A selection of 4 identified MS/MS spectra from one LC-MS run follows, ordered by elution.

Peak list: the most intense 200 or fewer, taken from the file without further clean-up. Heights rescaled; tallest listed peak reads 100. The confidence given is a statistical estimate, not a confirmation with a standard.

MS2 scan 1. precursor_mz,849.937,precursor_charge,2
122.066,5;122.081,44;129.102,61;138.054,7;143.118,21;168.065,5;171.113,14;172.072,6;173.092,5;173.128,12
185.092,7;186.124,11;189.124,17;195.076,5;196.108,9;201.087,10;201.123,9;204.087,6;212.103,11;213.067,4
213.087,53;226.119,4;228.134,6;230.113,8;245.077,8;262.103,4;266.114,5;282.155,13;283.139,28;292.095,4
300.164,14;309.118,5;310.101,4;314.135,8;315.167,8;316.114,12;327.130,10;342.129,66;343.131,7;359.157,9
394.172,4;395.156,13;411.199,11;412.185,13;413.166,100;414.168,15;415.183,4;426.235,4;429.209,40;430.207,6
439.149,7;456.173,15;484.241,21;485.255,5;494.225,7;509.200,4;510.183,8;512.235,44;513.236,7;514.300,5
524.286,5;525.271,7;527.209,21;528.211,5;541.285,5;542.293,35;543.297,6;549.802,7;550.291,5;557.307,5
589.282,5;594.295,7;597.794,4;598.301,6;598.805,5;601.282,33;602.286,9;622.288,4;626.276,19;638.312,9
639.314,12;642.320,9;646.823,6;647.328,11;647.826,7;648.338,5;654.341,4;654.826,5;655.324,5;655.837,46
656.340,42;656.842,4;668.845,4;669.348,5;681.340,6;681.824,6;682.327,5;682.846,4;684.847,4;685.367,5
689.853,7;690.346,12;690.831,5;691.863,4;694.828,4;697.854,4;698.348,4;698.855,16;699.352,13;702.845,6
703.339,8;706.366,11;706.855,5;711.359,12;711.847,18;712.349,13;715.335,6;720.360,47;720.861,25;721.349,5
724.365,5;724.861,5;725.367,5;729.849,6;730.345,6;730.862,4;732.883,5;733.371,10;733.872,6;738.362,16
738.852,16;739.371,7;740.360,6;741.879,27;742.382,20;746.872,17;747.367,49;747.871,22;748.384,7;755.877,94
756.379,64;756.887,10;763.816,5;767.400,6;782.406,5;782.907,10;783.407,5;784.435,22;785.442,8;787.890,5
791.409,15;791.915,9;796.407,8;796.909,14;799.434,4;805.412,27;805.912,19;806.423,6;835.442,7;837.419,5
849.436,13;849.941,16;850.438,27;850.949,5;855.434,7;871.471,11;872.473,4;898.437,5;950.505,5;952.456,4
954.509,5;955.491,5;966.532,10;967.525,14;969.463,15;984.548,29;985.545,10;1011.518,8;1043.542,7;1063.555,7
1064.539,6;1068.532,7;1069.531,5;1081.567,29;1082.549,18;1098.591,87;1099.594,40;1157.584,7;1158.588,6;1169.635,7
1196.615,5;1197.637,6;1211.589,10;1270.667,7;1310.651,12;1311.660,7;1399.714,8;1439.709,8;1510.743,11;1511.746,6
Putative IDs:
- NGKELNKSINPDEAVA - confident
Peak assignments:
  171.113 y2-H2O
  172.072 b2
  173.092 int. EA-CO
  173.128 int. SI-CO
  185.092 int. PD-CO
  186.124 int. GK
  189.124 y2
  201.087 int. EA
  201.123 int. SI
  212.103 int. NP
  213.087 int. PD
  228.134 int. LN
  245.077 int. DE
  282.155 b3-H2O
  283.139 b3-NH3
  300.164 b3
  315.167 int. GKE
  316.114 int. DEA
  327.130 int. NPD
  342.129 int. PDE
  343.131 int. PDE isotope
  411.199 b4-H2O
  412.185 b4-NH3
  413.166 int. PDEA
  414.168 int. PDEA isotope
  415.183 int. DEAV
  429.209 b4
  456.173 int. NPDE
  512.235 int. PDEAV
  513.236 int. PDEAV isotope
  514.300 a5
  524.286 b5-H2O
  525.271 b5-NH3
  541.285 b10-NH3++
  542.293 b5
  543.297 b5 isotope
  549.802 b10++
  601.282 y6
  602.286 y6 isotope
  639.314 b6-NH3
  646.823 b12-H2O++
  647.328 b12-NH3++
  647.826 b12-NH3++ isotope
  655.837 b12++
  656.340 b12++ isotope
  656.842 b12++ 2nd isotope
  711.359 b13-H2O++
  711.847 b13-NH3++
  712.349 b13-NH3++ isotope
  715.335 y7
  720.360 b13++
  720.861 b13++ isotope
  746.872 b14-H2O++
  747.367 b14-NH3++
  747.871 b14-NH3++ isotope
  755.877 b14++
  756.379 b14++ isotope
  756.887 b14++ 2nd isotope
  767.400 b7-NH3
  784.435 b7
  785.442 b7 isotope
  796.407 b15-H2O++
  796.909 b15-NH3++
  805.412 b15++
  805.912 b15++ isotope
  849.941 precursor++
  850.438 precursor++ isotope
  871.471 b8
  872.473 b8 isotope
  966.532 b9-H2O
  967.525 b9-NH3
  984.548 b9
  985.545 b9 isotope
  1043.542 y10
  1081.567 b10-NH3
  1098.591 b10
  1099.594 b10 isotope
  1157.584 y11
  1158.588 y11 isotope
  1270.667 y12
  1310.651 b12
  1311.660 b12 isotope
  1399.714 y13
  1439.709 b13
  1510.743 b14
  1511.746 b14 isotope

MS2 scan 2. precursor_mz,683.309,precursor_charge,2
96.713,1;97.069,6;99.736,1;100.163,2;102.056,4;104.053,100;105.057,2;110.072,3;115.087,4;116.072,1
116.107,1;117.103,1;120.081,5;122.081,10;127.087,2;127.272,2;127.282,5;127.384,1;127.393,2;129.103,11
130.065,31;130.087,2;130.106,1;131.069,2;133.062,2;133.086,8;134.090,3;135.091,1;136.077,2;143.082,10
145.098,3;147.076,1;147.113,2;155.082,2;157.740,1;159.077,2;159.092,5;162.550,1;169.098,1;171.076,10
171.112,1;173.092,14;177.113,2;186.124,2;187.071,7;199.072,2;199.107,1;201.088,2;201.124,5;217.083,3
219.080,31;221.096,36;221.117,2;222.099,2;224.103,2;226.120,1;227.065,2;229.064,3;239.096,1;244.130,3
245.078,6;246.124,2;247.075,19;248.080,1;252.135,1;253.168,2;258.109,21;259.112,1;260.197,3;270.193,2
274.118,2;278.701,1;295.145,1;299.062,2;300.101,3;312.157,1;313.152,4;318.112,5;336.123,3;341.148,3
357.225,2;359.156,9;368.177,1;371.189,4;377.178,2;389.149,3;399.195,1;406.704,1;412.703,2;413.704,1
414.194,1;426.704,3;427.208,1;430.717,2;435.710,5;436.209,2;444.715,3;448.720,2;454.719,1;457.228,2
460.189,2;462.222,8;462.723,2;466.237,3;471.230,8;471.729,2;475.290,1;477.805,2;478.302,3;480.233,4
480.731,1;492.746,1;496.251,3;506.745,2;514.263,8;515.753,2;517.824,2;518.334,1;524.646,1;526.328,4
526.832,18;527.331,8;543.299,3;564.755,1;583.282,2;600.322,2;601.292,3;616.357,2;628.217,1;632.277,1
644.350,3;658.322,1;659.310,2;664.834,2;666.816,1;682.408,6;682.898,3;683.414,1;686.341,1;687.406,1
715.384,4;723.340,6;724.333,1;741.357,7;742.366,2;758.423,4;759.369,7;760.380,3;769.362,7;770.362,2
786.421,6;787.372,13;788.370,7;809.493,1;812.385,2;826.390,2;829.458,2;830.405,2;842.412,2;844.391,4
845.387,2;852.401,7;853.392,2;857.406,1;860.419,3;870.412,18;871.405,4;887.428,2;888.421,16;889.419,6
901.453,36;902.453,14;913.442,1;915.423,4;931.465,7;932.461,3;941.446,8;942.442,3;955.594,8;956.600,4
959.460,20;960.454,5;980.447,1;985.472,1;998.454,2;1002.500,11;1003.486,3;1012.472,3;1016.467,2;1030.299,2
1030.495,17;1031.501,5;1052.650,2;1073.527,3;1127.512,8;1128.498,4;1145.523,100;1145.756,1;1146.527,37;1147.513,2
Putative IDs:
- EDLRSWTAADMA - confident
Peak assignments:
  102.056 a1
  104.053 M immonium
  105.057 M immonium isotope
  115.087 int. AA-CO
  143.082 int. AA
  145.098 int. TA-CO
  155.082 int. TA-H2O
  159.077 int. AD-CO
  159.092 W immonium
  173.092 int. TA
  187.071 int. AD
  217.083 a2
  219.080 int. DM-CO
  221.096 y2
  222.099 y2 isotope
  226.120 int. TAA-H2O
  227.065 b2-H2O
  244.130 int. TAA
  245.078 b2
  246.124 int. SW-CO
  247.075 int. DM
  248.080 int. DM isotope
  258.109 int. AAD
  259.112 int. AAD isotope
  270.193 int. LR
  274.118 int. SW
  318.112 y3-H2O
  336.123 y3
  357.225 int. LRS
  359.156 int. TAAD
  389.149 y4-H2O
  435.710 b7-H2O++
  436.209 b7-H2O++ isotope
  444.715 b7++
  460.189 y5-H2O
  471.230 b8-H2O++
  471.729 b8-H2O++ isotope
  480.233 b8++
  480.731 b8++ isotope
  496.251 b4-H2O
  506.745 b9-H2O++
  514.263 b4
  515.753 b9++
  564.755 b10-NH3++
  583.282 b5-H2O
  601.292 b5
  769.362 b6-H2O
  770.362 b6-H2O isotope
  787.372 b6
  788.370 b6 isotope
  870.412 b7-H2O
  888.421 b7
  889.419 b7 isotope
  931.465 a8
  932.461 a8 isotope
  941.446 b8-H2O
  942.442 b8-H2O isotope
  959.460 b8
  1002.500 a9
  1030.495 b9
  1031.501 b9 isotope
  1127.512 b10-H2O
  1128.498 b10-NH3
  1145.523 b10
  1146.527 b10 isotope

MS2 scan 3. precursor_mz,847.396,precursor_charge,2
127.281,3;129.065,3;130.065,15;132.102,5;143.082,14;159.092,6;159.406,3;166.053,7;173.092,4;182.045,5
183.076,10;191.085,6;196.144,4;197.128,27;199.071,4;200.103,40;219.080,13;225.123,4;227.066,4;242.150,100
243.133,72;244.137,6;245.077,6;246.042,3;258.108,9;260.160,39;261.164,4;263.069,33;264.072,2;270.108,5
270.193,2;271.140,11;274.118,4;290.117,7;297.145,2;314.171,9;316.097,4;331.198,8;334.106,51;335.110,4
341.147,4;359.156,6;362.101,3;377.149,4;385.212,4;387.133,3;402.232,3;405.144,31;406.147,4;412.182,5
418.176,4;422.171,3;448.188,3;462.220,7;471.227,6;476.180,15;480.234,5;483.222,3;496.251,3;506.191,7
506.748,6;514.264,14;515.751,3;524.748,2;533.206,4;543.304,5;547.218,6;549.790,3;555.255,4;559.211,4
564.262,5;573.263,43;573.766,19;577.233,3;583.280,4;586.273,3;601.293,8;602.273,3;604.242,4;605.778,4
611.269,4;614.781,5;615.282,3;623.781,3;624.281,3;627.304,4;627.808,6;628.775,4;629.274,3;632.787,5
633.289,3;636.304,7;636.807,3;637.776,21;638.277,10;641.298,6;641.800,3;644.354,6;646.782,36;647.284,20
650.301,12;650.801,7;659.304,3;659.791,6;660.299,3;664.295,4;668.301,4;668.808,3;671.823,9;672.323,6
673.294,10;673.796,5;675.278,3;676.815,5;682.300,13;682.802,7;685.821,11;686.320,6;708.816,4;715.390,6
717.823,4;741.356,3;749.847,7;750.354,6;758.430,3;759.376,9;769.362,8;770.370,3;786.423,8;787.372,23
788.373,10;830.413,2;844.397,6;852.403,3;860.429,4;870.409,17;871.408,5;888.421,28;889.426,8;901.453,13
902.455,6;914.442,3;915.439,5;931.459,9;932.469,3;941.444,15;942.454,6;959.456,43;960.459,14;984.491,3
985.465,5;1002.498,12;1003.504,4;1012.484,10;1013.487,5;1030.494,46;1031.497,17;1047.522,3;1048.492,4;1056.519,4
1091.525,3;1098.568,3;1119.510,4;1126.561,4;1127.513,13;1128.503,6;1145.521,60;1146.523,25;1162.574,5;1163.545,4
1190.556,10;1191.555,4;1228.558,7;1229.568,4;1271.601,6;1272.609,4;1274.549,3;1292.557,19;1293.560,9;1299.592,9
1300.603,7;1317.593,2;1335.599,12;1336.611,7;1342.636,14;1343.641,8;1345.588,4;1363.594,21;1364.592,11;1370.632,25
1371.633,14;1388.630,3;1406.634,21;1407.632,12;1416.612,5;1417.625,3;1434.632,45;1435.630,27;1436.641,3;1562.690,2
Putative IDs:
- EDLRSWTAADM[Oxidation]AAQI - confident
Peak assignments:
  132.102 y1
  143.082 int. AA
  159.092 W immonium
  173.092 int. TA
  191.085 int. M[Oxidation]A-CO
  200.103 int. AQ
  219.080 int. M[Oxidation]A
  227.066 b2-H2O
  242.150 y2-H2O
  243.133 y2-NH3
  244.137 y2-NH3 isotope
  245.077 b2
  258.108 int. AAD
  260.160 y2
  261.164 y2 isotope
  263.069 int. DM[Oxidation]
  264.072 int. DM[Oxidation] isotope
  270.193 int. LR
  271.140 int. AAQ
  274.118 int. SW
  290.117 int. M[Oxidation]AA
  314.171 y3-NH3
  331.198 y3
  334.106 int. ADM[Oxidation]
  335.110 int. ADM[Oxidation] isotope
  359.156 int. TAAD
  385.212 y4-NH3
  402.232 y4
  405.144 int. AADM[Oxidation]
  406.147 int. AADM[Oxidation] isotope
  418.176 int. M[Oxidation]AAQ
  471.227 b8-H2O++
  480.234 b8++
  496.251 b4-H2O
  506.748 b9-H2O++
  514.264 b4
  515.751 b9++
  543.304 int. LRSW
  564.262 b10-H2O++
  573.263 b10++
  573.766 b10++ isotope
  583.280 b5-H2O
  601.293 b5
  637.776 b11-H2O++
  638.277 b11-H2O++ isotope
  646.782 b11++
  647.284 b11++ isotope
  664.295 y6
  673.294 b12-H2O++
  673.796 b12-H2O++ isotope
  682.300 b12++
  682.802 b12++ isotope
  708.816 b13-H2O++
  717.823 b13++
  759.376 a6
  769.362 b6-H2O
  770.370 b6-H2O isotope
  787.372 b6
  788.373 b6 isotope
  860.429 a7
  870.409 b7-H2O
  871.408 b7-H2O isotope
  888.421 b7
  889.426 b7 isotope
  931.459 a8
  932.469 a8 isotope
  941.444 b8-H2O
  942.454 b8-H2O isotope
  959.456 b8
  960.459 b8 isotope
  1002.498 a9
  1003.504 a9 isotope
  1012.484 b9-H2O
  1013.487 b9-H2O isotope
  1030.494 b9
  1031.497 b9 isotope
  1127.513 b10-H2O
  1145.521 b10
  1146.523 b10 isotope
  1228.558 b11-CH4SO
  1229.568 b11-CH4SO isotope
  1274.549 b11-H2O
  1292.557 b11
  1293.560 b11 isotope
  1299.592 b12-CH4SO
  1300.603 b12-CH4SO isotope
  1335.599 a12
  1336.611 a12 isotope
  1345.588 b12-H2O
  1363.594 b12
  1364.592 b12 isotope
  1370.632 b13-CH4SO
  1371.633 b13-CH4SO isotope
  1406.634 a13
  1407.632 a13 isotope
  1416.612 b13-H2O
  1417.625 b13-H2O isotope
  1434.632 b13
  1435.630 b13 isotope
  1436.641 b13 2nd isotope
  1562.690 b14

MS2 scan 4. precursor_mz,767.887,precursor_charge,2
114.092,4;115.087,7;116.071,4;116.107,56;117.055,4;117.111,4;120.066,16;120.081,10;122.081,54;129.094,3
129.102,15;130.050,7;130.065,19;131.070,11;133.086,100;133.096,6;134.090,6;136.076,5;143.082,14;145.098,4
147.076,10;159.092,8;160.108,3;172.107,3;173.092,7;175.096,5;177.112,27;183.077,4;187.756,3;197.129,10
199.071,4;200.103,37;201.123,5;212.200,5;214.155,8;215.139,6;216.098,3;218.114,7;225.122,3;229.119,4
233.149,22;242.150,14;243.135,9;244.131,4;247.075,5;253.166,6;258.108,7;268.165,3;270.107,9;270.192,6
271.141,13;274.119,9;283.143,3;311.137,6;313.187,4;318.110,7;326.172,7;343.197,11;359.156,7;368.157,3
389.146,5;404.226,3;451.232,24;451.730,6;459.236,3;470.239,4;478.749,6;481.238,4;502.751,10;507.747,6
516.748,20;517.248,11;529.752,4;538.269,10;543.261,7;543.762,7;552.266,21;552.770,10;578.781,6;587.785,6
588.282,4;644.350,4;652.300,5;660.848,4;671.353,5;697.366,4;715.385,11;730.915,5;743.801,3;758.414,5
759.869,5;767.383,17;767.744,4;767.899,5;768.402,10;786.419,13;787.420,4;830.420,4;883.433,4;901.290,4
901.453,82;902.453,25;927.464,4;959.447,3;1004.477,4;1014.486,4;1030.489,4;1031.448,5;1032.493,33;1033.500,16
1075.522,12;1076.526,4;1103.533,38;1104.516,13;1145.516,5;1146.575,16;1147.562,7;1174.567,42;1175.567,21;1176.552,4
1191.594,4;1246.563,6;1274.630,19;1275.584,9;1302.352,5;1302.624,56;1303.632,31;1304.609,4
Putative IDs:
- LRSWTAADMAAQIT - confident
Peak assignments:
  120.066 y1
  159.092 W immonium
  215.139 y2-H2O
  233.149 y2
  244.131 int. TAA
  253.166 b2-NH3
  258.108 int. AAD
  270.192 b2
  271.141 int. AAQ
  274.119 int. MAA
  313.187 int. AQI
  318.110 int. ADM
  343.197 y3-H2O
  359.156 int. TAAD
  389.146 int. AADM
  451.232 b8++
  451.730 b8++ isotope
  507.747 b9-H2O++
  516.748 b9++
  517.248 b9++ isotope
  543.261 b10-H2O++
  543.762 b10-NH3++
  552.266 b10++
  552.770 b10++ isotope
  578.781 b11-H2O++
  587.785 b11++
  588.282 b11++ isotope
  644.350 b5
  697.366 b6-H2O
  715.385 b6
  786.419 b7
  787.420 b7 isotope
  883.433 b8-H2O
  901.453 b8
  902.453 b8 isotope
  1014.486 b9-H2O
  1032.493 b9
  1033.500 b9 isotope
  1103.533 b10
  1146.575 a11
  1174.567 b11
  1175.567 b11 isotope
  1274.630 a12
  1302.624 b12
  1303.632 b12 isotope

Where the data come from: Biological source: Homo sapiens. HLA-DQ peptides eluted from purified protein, C18 cartridge cleanup (0.1% TFA wash, 50% acetonitrile elution), nanoLC C18 60 min gradient, Q Exactive data-dependent CID MS/MS, label free. The sample: material: EBV-transformed B cell line, HLA-DQ peptidome. No protease step here; the peptides were measured undigested. MS2 spectra: HCD, acquired on Q Exactive.